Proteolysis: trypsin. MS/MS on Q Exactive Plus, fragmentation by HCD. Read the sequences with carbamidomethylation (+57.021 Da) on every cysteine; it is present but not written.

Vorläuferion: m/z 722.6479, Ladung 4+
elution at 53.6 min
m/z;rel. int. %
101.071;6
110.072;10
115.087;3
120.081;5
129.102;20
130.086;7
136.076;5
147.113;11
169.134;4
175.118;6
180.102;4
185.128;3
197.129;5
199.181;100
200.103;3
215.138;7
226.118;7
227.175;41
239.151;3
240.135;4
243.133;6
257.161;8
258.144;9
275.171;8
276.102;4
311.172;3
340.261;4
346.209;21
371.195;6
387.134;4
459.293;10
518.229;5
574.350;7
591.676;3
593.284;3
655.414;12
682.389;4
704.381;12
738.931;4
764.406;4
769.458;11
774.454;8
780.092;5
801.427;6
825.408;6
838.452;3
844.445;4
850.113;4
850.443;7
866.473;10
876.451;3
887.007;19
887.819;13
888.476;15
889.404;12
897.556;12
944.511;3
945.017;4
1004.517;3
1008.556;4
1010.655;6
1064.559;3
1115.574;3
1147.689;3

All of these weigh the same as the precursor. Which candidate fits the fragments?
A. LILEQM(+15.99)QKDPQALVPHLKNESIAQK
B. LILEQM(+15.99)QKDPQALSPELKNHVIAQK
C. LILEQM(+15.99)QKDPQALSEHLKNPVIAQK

Candidate C: LILEQM(+15.99)QKDPQALSEHLKNPVIAQK. Matched b and y ions by option: 17 for A, 17 for B and 23 for C.

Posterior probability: 99%
Peaks accounted for:
101.071 imm Q
110.072 imm H
129.102 y1-H2O
130.086 y1-NH3
147.113 y1
169.134 internal PV-CO
185.128 internal AL
197.129 internal PV
199.181 a2
200.103 internal QA
215.138 internal LE-CO
226.118 internal PQ
227.175 b2
243.133 internal LE
257.161 y2-H2O
258.144 y2-NH3
275.171 y2
276.102 internal QM(+15.99)
311.172 internal NPV
340.261 b3
346.209 y3
371.195 internal LEQ
459.293 y4
518.229 internal LEQM(+15.99)
574.350 y10++
591.676 y16+++
655.414 y6
682.389 y12++
738.931 y13++
764.406 y20+++
769.458 y7
774.454 y14++
850.113 y22+++
850.443 y22+++ isotope
887.007 y16++
887.819 y23+++
897.556 y8
944.511 y17++
945.017 y17++ isotope
1008.556 y18++
1010.655 y9
1115.574 b9
1147.689 y10